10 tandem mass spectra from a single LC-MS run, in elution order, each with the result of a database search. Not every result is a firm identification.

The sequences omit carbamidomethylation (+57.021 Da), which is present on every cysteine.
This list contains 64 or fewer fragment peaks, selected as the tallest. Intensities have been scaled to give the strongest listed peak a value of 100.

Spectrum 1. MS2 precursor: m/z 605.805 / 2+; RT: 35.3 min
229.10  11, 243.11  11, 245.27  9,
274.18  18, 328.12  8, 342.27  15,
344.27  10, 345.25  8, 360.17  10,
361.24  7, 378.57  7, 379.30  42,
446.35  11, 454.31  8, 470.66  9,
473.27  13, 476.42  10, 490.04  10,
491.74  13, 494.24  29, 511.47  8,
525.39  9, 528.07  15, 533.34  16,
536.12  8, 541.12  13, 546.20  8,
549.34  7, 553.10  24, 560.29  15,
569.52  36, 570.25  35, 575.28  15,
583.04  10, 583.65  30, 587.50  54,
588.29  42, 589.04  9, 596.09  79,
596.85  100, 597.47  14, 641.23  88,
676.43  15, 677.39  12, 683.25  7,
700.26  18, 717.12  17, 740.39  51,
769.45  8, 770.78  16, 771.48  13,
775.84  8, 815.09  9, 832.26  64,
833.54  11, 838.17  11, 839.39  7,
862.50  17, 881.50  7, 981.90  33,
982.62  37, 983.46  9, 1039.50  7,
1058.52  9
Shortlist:
1. VENQVFDPEK(+6): firm, 99%
Molecular formula: C47[13C]6H81N13O19
Calculated mass: 1209.5973 Da
Species: Mus musculus
Order not shown by the fragments: V1-E2, N3-Q4, P8-E9
Matched peaks: 229.10 is b2, 379.30 is y3, 454.31 is b4-NH3, 491.74 is y8(2+), 494.24 is y4, 570.25 is b5, 596.85 is precursor-H2O(2+), 641.23 is y5, 700.26 is b6-NH3, 740.39 is y6, 832.26 is b7, 982.62 is y8, 983.46 is y8+i, 1058.52 is b9

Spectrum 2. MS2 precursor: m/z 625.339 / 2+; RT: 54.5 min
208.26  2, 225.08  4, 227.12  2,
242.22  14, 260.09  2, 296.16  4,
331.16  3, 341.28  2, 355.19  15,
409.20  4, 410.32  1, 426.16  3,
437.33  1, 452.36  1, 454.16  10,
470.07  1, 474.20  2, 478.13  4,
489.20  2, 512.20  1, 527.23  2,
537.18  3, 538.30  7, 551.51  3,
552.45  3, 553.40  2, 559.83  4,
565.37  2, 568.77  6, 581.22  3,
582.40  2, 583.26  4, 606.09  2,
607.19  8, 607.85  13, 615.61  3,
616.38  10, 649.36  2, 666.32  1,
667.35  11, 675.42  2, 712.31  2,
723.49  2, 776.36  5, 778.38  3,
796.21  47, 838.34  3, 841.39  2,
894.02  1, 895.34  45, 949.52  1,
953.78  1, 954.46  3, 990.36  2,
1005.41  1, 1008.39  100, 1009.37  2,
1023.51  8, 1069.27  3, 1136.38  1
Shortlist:
1. IQLVEEELDR(+6): firm, 99%
Molecular formula: C47[13C]6H90N14O20
Calculated mass: 1248.6657 Da
Order not shown by the fragments: D9-R10
Matched peaks: 225.08 is b2-NH3, 242.22 is b2, 296.16 is y2, 355.19 is b3, 409.20 is y3, 410.32 is y3+i, 426.16 is a4, 454.16 is b4, 538.30 is y4, 565.37 is b5-H2O, 568.77 is y9(2+), 583.26 is b5, 616.38 is precursor-H2O(2+), 649.36 is y5-H2O, 667.35 is y5, 712.31 is b6, 778.38 is y6-H2O, 796.21 is y6, 841.39 is b7, 895.34 is y7, 954.46 is b8, 1008.39 is y8, 1009.37 is y8+i

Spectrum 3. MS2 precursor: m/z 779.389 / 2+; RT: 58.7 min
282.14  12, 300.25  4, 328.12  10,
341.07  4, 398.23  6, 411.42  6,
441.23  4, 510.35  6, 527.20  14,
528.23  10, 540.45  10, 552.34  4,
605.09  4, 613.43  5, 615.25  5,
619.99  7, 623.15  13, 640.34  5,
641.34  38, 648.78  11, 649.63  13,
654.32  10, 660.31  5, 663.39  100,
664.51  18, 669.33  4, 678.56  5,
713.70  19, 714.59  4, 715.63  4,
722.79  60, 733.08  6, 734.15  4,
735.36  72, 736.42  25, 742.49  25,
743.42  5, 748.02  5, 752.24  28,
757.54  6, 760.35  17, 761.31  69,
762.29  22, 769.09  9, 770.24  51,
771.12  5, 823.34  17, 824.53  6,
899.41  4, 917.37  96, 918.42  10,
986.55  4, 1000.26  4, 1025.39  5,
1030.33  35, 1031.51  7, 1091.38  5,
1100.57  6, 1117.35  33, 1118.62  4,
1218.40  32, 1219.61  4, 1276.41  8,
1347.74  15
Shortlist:
1. LPETSLFETEETR(+6): firm, 99%
Molecular formula: C61[13C]6H106N16O26
Calculated mass: 1556.7665 Da
Species: Mus musculus
Order not shown by the fragments: F7-T9, T12-R13
Matched peaks: 282.14 is y2, 441.23 is b4, 510.35 is b5-H2O, 540.45 is y4, 623.15 is y5-H2O or b6-H2O, 641.34 is y5 or b6, 722.79 is y12(2+), 752.24 is y6-H2O, 760.35 is a7, 917.37 is y7, 918.42 is y7+i, 1030.33 is y8, 1031.51 is y8+i, 1100.57 is y9-NH3, 1117.35 is y9, 1218.40 is y10, 1276.41 is b11, 1347.74 is y11

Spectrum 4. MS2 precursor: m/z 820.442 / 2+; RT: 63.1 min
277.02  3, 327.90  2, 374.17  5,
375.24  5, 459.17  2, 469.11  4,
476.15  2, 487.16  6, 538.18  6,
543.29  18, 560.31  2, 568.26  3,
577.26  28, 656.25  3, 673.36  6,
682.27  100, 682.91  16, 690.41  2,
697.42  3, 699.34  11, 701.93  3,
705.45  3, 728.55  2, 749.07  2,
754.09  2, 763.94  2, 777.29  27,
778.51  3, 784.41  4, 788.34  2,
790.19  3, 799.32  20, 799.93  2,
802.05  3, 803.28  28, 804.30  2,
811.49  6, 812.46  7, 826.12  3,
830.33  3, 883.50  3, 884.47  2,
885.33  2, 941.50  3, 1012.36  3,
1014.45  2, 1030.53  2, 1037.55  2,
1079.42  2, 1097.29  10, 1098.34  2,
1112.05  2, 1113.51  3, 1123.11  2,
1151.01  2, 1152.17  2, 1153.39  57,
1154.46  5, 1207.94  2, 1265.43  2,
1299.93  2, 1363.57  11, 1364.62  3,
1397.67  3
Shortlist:
1. IYPLPDDPSVPAPPR(+6): firm, 99%
Molecular formula: C70[13C]6H116N18O22
Calculated mass: 1638.8713 Da
Species: Mus musculus
Order not shown by the fragments: I1-Y2, P5-D6, D7-V10, P11-A12, P13-R15
Matched peaks: 277.02 is b2, 374.17 is b3, 375.24 is y3, 459.17 is a4, 469.11 is b4-H2O, 487.16 is b4, 543.29 is y5, 577.26 is y11(2+), 682.27 is y13(2+), 699.34 is b6, 811.49 is precursor-H2O(2+), 941.50 is y9, 1079.42 is b10-H2O, 1097.29 is b10, 1098.34 is b10+i, 1153.39 is y11, 1154.46 is y11+i, 1265.43 is b12, 1363.57 is y13, 1364.62 is y13+i

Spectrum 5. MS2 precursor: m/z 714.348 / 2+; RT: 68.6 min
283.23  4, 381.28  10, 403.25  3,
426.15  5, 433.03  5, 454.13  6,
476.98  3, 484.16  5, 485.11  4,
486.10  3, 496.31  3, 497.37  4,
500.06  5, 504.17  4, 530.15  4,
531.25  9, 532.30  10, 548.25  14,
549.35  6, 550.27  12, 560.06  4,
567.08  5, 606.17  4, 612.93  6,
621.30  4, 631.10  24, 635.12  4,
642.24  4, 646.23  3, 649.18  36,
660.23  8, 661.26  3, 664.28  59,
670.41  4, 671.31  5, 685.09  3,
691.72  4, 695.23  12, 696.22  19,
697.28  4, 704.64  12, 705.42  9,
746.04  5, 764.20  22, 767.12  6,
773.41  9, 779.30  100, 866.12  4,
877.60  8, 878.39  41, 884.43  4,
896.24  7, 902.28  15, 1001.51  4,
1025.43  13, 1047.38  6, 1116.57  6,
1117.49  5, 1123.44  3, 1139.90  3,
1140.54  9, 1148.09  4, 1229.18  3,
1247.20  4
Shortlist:
1. ASEDFVDPWTVR(+6): firm, 99%
Molecular formula: C58[13C]6H92N16O21
Calculated mass: 1426.6824 Da
Species: Mus musculus
Order not shown by the fragments: A1-E3, P8-W9, T10-R12
Matched peaks: 381.28 is y3 or y6-H2O(2+), 550.27 is y4-NH3 or b5, 631.10 is b6-H2O, 646.23 is y5-H2O, 649.18 is b6, 664.28 is y5, 764.20 is b7, 779.30 is y6, 878.39 is y7, 1025.43 is y8, 1047.38 is b9, 1123.44 is y9-NH3, 1140.54 is y9

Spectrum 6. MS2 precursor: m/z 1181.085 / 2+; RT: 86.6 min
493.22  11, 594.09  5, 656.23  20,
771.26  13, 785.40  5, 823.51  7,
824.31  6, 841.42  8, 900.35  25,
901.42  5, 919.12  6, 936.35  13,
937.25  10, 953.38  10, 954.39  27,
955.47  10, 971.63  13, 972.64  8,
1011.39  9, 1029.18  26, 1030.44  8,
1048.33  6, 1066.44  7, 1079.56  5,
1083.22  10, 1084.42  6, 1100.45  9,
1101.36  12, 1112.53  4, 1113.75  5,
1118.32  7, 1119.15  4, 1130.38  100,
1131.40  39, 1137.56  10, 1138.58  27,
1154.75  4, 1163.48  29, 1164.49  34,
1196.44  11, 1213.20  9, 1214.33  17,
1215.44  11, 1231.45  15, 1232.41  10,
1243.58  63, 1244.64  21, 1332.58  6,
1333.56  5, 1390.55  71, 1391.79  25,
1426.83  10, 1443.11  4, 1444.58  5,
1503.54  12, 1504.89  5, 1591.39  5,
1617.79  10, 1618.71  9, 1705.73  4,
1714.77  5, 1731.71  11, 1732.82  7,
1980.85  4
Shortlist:
1. SVNESLNNLFITEEDYQALR(+6): firm, 99%
Molecular formula: C96[13C]6H159N27O37
Calculated mass: 2360.1591 Da
Order not shown by the fragments: V2-L6, Q17-R20
Matched peaks: 493.22 is y4, 656.23 is y5, 771.26 is y6, 900.35 is y7, 901.42 is y7+i, 953.38 is b9-H2O, 954.39 is b9-NH3, 955.47 is b9-NH3+i, 1011.39 is y8-H2O, 1100.45 is b10-H2O, 1101.36 is b10-NH3, 1112.53 is y9-H2O, 1118.32 is b10, 1119.15 is b10+i, 1130.38 is y9, 1131.40 is y9+i, 1137.56 is y19(2+), 1231.45 is b11, 1232.41 is b11+i, 1243.58 is y10, 1244.64 is y10+i, 1332.58 is b12, 1333.56 is b12+i, 1390.55 is y11, 1444.58 is b13-NH3, 1503.54 is y12, 1617.79 is y13, 1618.71 is y13+i, 1705.73 is b15, 1714.77 is y14-NH3, 1731.71 is y14, 1732.82 is y14+i

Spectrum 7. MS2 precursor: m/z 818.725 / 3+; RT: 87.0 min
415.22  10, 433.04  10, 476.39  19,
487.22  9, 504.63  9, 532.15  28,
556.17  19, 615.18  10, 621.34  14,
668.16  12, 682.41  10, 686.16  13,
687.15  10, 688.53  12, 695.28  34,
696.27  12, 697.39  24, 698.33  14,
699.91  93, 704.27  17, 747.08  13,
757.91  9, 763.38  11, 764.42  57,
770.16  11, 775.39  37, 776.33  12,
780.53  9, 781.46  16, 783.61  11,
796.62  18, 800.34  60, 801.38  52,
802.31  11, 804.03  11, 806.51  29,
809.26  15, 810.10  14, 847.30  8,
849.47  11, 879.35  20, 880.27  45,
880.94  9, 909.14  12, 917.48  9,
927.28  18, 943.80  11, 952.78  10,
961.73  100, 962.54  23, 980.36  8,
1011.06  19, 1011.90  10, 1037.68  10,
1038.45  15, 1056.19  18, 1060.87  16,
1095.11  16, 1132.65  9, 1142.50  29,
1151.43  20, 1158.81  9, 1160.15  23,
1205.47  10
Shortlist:
1. GFEVVYMTEPIDEYCVQQLK(+6): good, 90%
Molecular formula: C104[13C]6H166N24O35S2
Calculated mass: 2453.1590 Da
Species: Mus musculus
Order not shown by the fragments: G1-E3, M7-T8, P10-Y14, V16-Q18
Matched peaks: 433.04 is b4, 532.15 is b5, 621.34 is y5, 695.28 is b6, 696.27 is b6+i, 699.91 is y11(2+), 764.42 is y12(2+), 781.46 is y6, 880.27 is y14(2+), 917.48 is b15(2+), 927.28 is b8, 961.73 is y15(2+), 1060.87 is y17(2+), 1095.11 is b18(2+), 1151.43 is b19(2+)

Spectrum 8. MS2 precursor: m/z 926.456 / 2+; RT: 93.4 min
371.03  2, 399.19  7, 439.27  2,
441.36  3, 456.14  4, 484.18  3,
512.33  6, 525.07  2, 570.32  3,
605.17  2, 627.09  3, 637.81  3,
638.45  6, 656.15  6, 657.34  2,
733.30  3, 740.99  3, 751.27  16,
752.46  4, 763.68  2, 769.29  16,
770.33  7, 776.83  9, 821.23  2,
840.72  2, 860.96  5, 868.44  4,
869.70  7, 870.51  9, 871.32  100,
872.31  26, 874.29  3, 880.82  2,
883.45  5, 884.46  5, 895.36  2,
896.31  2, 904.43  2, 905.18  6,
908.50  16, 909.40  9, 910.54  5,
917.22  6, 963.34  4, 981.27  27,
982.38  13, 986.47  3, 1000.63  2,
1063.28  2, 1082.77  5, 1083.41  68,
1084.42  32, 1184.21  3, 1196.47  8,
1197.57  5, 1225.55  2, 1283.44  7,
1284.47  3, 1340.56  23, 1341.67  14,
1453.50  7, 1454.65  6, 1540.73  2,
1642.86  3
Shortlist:
1. LPGMIGSLPDPFGEEMR(+6): firm, 99%
Molecular formula: C75[13C]6H128N20O25S2
Calculated mass: 1850.9002 Da
Species: Mus musculus
Order not shown by the fragments: L1-M4, P11-F12, G13-E15, M16-R17
Matched peaks: 371.03 is a4, 399.19 is b4, 484.18 is a5, 512.33 is b5, 627.09 is y5, 656.15 is b7, 657.34 is b7+i, 751.27 is b8-H2O, 752.46 is b8-H2O+i, 769.29 is b8, 770.33 is b8+i, 871.32 is y7, 872.31 is y7+i, 963.34 is b10-H2O, 981.27 is b10, 982.38 is b10+i, 986.47 is y8, 1083.41 is y9, 1084.42 is y9+i, 1196.47 is y10, 1225.55 is b12, 1283.44 is y11, 1284.47 is y11+i, 1340.56 is y12, 1341.67 is y12+i, 1540.73 is b15

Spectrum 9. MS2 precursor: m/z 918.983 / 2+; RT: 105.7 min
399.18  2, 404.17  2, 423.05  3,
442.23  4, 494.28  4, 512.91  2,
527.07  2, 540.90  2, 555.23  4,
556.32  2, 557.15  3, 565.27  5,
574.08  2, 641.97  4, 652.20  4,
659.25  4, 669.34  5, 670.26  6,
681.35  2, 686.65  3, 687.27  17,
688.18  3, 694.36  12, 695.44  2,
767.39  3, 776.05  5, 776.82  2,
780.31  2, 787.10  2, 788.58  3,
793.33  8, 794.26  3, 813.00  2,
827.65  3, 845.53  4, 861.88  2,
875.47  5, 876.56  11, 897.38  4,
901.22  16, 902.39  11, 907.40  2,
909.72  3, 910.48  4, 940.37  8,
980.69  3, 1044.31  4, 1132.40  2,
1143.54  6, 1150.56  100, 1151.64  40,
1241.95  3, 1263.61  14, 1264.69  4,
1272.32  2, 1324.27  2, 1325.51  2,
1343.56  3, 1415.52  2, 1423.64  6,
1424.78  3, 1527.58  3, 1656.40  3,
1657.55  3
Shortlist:
1. GIDQCIPLFVEAALER(+6): firm, 99%
Molecular formula: C75[13C]6H131N21O25S
Calculated mass: 1835.9547 Da
Species: Mus musculus
Order not shown by the fragments: G1-Q4, P7-L8, E15-R16
Matched peaks: 423.05 is y3, 494.28 is y4, 557.15 is b5-NH3, 565.27 is y5, 574.08 is b5, 659.25 is a6, 669.34 is b6-H2O, 670.26 is b6-NH3, 687.27 is b6, 688.18 is b6+i, 694.36 is y6, 695.44 is y6+i, 793.33 is y7, 794.26 is y7+i, 897.38 is b8, 940.37 is y8, 1044.31 is b9, 1143.54 is b10, 1150.56 is y10, 1151.64 is y10+i, 1263.61 is y11, 1264.69 is y11+i, 1325.51 is b12-H2O, 1343.56 is b12, 1423.64 is y12, 1424.78 is y12+i, 1527.58 is b14

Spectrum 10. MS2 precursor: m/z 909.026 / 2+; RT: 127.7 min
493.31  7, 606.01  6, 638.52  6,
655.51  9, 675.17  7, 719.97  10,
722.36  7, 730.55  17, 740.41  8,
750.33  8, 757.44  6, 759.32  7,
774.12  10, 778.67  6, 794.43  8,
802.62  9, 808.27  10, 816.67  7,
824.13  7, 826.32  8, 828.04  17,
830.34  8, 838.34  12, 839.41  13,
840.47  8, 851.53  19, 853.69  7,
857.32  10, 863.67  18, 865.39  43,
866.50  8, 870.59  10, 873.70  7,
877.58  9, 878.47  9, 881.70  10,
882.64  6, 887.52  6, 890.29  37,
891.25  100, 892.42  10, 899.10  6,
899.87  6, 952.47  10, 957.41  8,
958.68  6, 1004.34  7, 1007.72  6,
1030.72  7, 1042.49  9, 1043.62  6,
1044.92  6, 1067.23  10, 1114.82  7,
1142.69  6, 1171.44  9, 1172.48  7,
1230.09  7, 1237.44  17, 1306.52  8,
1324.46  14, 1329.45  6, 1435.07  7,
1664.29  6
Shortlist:
1. DAQVVQVVLDGLSNILK(+6): fair, 65%
Matched peaks: 493.31 is y4, 675.17 is y6-H2O, 722.36 is b7-H2O, 740.41 is b7, 750.33 is y7, 839.41 is b8, 840.47 is b8+i, 851.53 is y16(2+), 865.39 is y8, 866.50 is y8+i, 899.87 is precursor-H2O(2+), 952.47 is b9, 1067.23 is b10, 1237.44 is b12, 1306.52 is b13-H2O, 1324.46 is b13

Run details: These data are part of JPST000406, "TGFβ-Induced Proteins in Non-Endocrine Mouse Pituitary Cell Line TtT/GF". Sample species: Mus musculus. Recorded for this sample: strain: TtT/GF; material: cultured cells; silac mix: vehicle (light) and TGFβ (heavy); fraction: fraction 2. Protein cleavage by trypsin. Note that the instrument was LTQ Orbitrap. Fragments were measured at unit resolution, so match them within 0.5 m/z.